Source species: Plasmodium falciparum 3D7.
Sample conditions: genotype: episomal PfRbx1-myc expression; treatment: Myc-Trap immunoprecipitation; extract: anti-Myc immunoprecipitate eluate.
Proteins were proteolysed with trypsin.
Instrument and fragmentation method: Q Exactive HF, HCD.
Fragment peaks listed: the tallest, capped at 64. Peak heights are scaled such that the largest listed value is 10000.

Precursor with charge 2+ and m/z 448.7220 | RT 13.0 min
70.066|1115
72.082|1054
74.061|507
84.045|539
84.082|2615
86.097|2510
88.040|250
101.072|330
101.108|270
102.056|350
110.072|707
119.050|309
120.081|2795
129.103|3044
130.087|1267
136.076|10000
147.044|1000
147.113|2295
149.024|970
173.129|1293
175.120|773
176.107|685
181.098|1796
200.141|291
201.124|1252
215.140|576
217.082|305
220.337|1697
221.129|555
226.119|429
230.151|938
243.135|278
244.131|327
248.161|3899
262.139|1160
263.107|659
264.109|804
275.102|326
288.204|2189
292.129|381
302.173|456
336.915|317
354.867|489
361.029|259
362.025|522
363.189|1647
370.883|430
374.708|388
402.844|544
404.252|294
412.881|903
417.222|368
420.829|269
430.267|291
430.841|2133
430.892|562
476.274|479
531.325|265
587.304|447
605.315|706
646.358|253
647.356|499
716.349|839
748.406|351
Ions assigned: 147.11 [y1 +K]; 262.14 [y2 +D]; 363.19 [y3 +T]; 476.27 [y4 +I]; 605.32 [y5 +E]; 292.13 [b2 +YQ]; 129.10 [y1-18]; 130.09 [y1-17]; 244.13 [y2-18]; 587.30 [y5-18]; 716.35 [y6-17]; 275.10 [b2-17]; 74.06 [imm T]; 84.05 [imm E-18]; 84.08 [imm K-17]; 86.10 [imm L/I]; 88.04 [imm D]; 101.07 [imm Q]; 101.11 [imm K]; 102.06 [imm E]; 136.08 [imm Y]
Candidate peptides:
1) YQEITDK, probable, 95%
Precursor error: +0.8 ppm
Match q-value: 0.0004
Stretches of unproven order: Y1-Q2